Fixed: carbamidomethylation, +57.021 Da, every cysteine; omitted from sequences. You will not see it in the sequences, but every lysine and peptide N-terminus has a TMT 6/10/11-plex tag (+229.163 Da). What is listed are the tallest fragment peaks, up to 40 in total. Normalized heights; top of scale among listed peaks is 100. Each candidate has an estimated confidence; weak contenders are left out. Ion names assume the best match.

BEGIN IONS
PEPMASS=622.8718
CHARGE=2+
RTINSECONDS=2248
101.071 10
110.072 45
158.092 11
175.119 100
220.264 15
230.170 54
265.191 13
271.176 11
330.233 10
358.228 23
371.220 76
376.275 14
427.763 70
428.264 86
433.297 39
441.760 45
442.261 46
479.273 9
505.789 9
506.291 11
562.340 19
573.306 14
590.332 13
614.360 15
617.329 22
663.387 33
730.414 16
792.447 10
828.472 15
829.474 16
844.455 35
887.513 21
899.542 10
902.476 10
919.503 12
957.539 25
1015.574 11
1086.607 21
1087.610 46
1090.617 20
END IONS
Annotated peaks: y1 at 175.119; y7 at 887.513; b1 at 358.228; b3 at 617.329; b4 at 730.414; b5 at 844.455; b6 at 957.539; y1-NH3 at 158.092; y2-NH3 at 271.176; a1 at 330.233; p-NH3^2 at 614.360; imm Q at 101.071; intact tag at 230.170
ID: QCVINLIR (99%)
Mods: only the fixed ones
Calculated monoisotopic mass: 1243.7274 Da
Precursor error: +1.3 ppm
Share of listed intensity explained: 33%
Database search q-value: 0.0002
From protein: histidine kinase (DQK91_03305, A0A6P1ZMQ7)
Location: 396-403
Species: Oceanidesulfovibrio marinus
Residues the ladder does not order: C2-V3

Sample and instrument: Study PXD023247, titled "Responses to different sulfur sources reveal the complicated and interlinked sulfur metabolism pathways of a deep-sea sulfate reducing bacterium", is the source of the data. Sample from Oceanidesulfovibrio marinus. Conditions of this sample: run type: fraction series; strain: CS1; material: cells. Protease: trypsin. Instrument used: Q Exactive Plus. Fragmentation used: HCD.